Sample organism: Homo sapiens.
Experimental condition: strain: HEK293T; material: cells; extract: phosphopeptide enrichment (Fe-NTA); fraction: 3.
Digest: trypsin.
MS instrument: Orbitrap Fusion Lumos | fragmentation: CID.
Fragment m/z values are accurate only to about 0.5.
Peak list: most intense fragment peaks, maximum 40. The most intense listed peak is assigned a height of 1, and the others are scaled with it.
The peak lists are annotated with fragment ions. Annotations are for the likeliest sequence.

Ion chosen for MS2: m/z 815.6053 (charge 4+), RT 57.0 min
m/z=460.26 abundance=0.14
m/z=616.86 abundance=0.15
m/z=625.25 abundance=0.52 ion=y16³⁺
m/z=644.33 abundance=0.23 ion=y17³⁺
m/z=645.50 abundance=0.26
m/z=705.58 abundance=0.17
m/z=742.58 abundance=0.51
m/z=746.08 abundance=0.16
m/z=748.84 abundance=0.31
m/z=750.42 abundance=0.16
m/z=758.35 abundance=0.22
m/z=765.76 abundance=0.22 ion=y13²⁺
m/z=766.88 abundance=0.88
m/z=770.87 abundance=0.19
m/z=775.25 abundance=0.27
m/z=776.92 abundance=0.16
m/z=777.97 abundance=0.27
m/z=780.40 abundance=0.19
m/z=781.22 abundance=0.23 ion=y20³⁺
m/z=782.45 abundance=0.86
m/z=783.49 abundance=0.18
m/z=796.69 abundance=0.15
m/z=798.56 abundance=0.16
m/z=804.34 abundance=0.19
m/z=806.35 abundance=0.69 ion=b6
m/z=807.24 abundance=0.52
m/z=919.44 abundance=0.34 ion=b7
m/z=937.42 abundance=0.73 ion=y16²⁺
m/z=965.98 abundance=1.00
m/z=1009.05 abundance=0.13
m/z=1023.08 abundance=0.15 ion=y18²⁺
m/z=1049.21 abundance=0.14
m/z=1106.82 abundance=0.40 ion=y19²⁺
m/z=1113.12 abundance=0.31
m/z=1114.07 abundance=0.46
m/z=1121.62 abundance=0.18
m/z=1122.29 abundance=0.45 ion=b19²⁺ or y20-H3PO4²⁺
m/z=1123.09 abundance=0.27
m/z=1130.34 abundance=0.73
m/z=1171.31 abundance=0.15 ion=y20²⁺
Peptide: [+229.1629]-TVM[+15.9949]DGGLES[+79.9663]DGPNMTENGLEDESRPQR
Estimated probability: 0.90
PTMs: a TMT 6/10/11-plex tag on the N-terminus, oxidation on M3 and phosphorylation on S9
Share of listed intensity explained: 31%
Backbone bonds with an ion: 7 of 26
Species: Homo sapiens
Order not fixed by the main ion series: T1-G6, P12-M14, T15-R27